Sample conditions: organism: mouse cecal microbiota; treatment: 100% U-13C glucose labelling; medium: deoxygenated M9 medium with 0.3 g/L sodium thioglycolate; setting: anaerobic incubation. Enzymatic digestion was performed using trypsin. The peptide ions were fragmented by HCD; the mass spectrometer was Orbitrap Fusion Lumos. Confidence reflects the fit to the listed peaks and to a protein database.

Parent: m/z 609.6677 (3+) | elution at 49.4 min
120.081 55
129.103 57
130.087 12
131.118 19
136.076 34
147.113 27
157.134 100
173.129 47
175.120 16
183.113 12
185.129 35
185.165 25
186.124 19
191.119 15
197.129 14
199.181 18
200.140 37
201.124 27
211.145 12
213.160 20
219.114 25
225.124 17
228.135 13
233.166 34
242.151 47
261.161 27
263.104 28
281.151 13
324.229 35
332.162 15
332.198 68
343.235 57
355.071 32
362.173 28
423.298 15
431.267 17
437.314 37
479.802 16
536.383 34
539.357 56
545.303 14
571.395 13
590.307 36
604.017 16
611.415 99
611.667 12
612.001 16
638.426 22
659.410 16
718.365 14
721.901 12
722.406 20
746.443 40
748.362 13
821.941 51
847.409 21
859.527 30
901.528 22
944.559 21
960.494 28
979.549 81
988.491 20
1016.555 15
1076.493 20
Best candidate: AIAEGKFDDEIVPVPVK
Estimated confidence: 0.90
Also possible: n/a
Mods: none
Observed mass: 1825.981 Da
Order taken from the database: A1-I2, A3-E4, G5-E10, P13-V14, P15-V16
Matched peaks:
120.081 Imm-F
129.103 y1-H2O
130.087 y1-NH3
147.113 y1
157.134 a2
185.129 b2
343.235 y3
539.357 y5
638.426 y6
721.901 y13²⁺
722.406 y13²⁺ isotope
821.941 y15²⁺
1076.493 b10